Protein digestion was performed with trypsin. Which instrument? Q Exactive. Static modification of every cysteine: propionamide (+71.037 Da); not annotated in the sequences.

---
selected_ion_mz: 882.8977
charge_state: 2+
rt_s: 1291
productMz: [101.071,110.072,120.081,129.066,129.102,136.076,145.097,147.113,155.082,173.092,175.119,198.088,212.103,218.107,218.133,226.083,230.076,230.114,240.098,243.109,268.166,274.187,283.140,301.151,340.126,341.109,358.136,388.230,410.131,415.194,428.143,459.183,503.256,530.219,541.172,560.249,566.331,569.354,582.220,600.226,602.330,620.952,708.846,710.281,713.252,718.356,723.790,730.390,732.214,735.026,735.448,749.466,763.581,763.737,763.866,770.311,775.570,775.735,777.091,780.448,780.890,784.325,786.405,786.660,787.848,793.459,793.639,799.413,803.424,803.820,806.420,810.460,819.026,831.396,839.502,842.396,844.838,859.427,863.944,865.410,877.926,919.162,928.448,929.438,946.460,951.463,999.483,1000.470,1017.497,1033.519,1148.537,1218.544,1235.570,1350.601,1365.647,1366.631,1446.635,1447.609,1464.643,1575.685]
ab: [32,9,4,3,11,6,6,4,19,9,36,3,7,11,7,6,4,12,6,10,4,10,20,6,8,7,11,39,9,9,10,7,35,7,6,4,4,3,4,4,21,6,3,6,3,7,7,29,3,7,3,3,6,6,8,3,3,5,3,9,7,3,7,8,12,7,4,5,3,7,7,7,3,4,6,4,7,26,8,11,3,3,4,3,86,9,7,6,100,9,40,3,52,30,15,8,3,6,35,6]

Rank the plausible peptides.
{"ATQNDSMASEQVDNVR": "confident, 99%"}

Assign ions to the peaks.
- 175.119: y1
- 274.187: y2
- 388.230: y3
- 503.256: y4
- 602.330: y5
- 730.390: y6
- 859.427: y7
- 946.460: y8
- 1017.497: y9
- 1148.537: y10
- 1235.570: y11
- 1350.601: y12
- 1464.643: y13
- 173.092: b2
- 301.151: b3
- 415.194: b4
- 530.219: b5
- 842.396: y7-NH3
- 928.448: y8-H2O
- 929.438: y8-NH3
- 999.483: y9-H2O
- 1000.470: y9-NH3
- 1218.544: y11-NH3
- 1446.635: y13-H2O
- 1447.609: y13-NH3
- 1575.685: y14-NH3
- 787.848: y14-H2O++
- 155.082: b2-H2O
- 283.140: b3-H2O
- 600.226: b6-NH3
- 145.097: a2
- 212.103: internal TQ-H2O
- 230.076: internal ND
- 230.114: internal TQ
- 243.109: internal QN
- 358.136: internal QND
- 459.183: internal TQND
- 101.071: imm. Q

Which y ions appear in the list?
y1, y2, y3, y4, y5, y6, y7, y8, y9, y10, y11, y12 and y13.